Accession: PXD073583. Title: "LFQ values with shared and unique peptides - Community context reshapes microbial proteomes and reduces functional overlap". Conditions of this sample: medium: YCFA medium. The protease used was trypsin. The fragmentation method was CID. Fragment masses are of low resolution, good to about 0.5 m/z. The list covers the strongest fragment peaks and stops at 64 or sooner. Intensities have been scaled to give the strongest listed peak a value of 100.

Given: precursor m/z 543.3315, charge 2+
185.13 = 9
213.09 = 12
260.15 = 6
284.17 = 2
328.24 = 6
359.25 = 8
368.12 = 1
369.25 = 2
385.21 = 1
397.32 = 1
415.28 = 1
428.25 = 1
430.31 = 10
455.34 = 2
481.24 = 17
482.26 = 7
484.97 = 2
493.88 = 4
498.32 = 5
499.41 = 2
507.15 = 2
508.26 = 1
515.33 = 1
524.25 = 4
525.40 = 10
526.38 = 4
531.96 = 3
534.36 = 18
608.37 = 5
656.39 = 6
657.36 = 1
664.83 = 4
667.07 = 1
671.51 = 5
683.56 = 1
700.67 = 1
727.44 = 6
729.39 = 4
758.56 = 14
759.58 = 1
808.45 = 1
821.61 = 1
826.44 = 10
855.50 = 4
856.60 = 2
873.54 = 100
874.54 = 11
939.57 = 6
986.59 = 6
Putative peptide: VLDSQLAVLK [very strong, 99%]
Chemical formula: C49H88N12O15
Mass error: -0.7 ppm
Matched intensity: 77%
Bond coverage: 8 of 9
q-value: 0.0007
Protein's organism: Butyrivibrio fibrisolvens
Precursor neutral mass: 1084.648 Da
Residues the ladder does not order: Q5-L6
Labelled peaks: 185.13 [a2], 213.09 [b2], 260.15 [y2], 328.24 [b3], 359.25 [y3], 430.31 [y4], 493.88 [y9²⁺], 525.40 [y5-H2O or b5-H2O], 534.36 [parent-H2O²⁺], 656.39 [b6], 657.36 [b6+i], 671.51 [y6], 727.44 [b7], 758.56 [y7], 759.58 [y7+i], 826.44 [b8], 855.50 [y8-H2O], 856.60 [y8-H2O+i], 873.54 [y8], 874.54 [y8+i], 939.57 [b9], 986.59 [y9]